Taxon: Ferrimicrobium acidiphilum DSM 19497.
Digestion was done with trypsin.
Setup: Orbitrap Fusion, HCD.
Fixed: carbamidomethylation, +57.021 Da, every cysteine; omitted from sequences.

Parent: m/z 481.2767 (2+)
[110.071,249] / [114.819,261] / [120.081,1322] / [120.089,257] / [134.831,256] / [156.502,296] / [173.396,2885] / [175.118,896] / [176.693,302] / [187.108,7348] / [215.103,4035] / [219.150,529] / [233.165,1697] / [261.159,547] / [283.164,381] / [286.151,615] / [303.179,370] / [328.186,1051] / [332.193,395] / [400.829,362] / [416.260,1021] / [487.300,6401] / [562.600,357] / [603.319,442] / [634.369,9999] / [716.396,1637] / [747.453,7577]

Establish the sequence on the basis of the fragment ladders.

Precursor neutral mass is 960.539 Da (m/z 481.2767, charge state 2+).

y ladder (C-terminus first), start = water + proton (19.018):
y1 175.118: +156.100 = R
y2 303.179: +128.061 = Q
y3 416.260: +113.081 = L/I
y4 487.300: +71.040 = A
y5 634.369: +147.069 = F
y6 747.453: +113.084 = L/I
From: last y ion; to: whole peptide (MH+); difference: 214.09 = a gap that fits D + V (order open)

The b-ion series, read from the N-terminus, with a start of 1.007 (one proton):
b2 215.103: +214.096 = a gap that fits D + V (order open)
b3 328.186: +113.083 = L/I

Together the steps give <gap 214.096>LFALQR, with each open stretch written as its mass. Each L may be isoleucine.

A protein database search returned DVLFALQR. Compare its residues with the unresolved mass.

214.096 Da is DV, whose residues add up to 214.095.
Peptide mass: 960.539 Da (calculated).

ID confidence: 0.99
Ion assignments: [(120.081, "immonium F"), (175.118, "y1"), (187.108, "a2"), (215.103, "b2"), (233.165, "int. LF-CO"), (261.159, "int. LF"), (286.151, "y2-NH3"), (303.179, "y2"), (328.186, "b3"), (416.260, "y3"), (487.300, "y4"), (634.369, "y5"), (747.453, "y6")]